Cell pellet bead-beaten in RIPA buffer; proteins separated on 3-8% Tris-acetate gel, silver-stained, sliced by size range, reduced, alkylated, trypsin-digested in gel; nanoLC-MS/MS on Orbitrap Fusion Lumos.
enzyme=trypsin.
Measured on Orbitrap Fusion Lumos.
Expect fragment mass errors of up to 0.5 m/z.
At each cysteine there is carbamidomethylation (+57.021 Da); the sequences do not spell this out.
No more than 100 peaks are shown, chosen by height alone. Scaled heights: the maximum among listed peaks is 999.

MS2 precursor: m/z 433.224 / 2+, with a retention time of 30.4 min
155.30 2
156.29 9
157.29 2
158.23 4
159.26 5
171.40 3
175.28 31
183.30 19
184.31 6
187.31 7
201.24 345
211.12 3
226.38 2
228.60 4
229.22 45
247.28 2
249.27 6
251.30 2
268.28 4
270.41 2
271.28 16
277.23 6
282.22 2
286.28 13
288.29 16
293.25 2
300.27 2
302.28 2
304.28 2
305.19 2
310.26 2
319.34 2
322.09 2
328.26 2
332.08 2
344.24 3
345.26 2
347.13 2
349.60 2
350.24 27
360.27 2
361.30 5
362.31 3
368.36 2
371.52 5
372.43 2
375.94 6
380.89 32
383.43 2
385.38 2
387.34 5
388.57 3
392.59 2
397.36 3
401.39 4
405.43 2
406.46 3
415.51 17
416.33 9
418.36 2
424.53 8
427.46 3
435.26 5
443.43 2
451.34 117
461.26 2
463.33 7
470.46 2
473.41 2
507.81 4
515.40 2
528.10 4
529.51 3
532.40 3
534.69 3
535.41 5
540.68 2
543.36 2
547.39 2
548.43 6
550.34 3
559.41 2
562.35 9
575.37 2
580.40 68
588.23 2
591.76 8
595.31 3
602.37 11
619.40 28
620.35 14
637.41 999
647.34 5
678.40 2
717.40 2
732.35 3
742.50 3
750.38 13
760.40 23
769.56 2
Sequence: DLGEYIR
How sure: 0.99
Also possible: none in contention
Modified residues: none
Intensity explained: 78%
Bond coverage: 4 of 6
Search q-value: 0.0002
Peak assignments: y1 175.28, a2 201.24, b2 229.22, y3 451.34, y4 580.40, y5-H2O 619.40, y5-H2O 13C 620.35, y5 637.41